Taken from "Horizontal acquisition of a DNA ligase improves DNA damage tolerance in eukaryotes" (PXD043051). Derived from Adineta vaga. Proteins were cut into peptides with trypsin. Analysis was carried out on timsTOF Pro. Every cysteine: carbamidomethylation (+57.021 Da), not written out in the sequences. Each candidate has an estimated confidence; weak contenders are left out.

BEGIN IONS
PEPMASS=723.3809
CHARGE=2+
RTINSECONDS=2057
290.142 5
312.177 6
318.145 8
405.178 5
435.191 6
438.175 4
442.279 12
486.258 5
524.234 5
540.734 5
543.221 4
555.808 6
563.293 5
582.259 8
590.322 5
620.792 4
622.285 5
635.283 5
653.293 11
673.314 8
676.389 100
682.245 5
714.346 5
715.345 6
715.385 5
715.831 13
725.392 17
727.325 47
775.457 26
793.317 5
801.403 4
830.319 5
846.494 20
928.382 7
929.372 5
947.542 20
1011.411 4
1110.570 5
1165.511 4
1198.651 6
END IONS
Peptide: FTSYTAVPHPAVR
Conf.: 99%
Formula: C67H100N18O18
Monoisotopic mass: 1444.7463 Da
Precursor error: +0.7 ppm
Explained intensity: 50%
Bonds covered: 6 of 12
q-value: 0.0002
Neutral mass: 1444.747 Da
Stretches of unproven order: F1-S3, P8-H9, P10-R13
Fragment ions:
b3-H2O	318.145
y4	442.279
y10²⁺	555.808
b5-H2O	582.259
y11-H2O²⁺	590.322
b6-H2O	653.293
y6	676.389
y7	775.457
y8	846.494
y9	947.542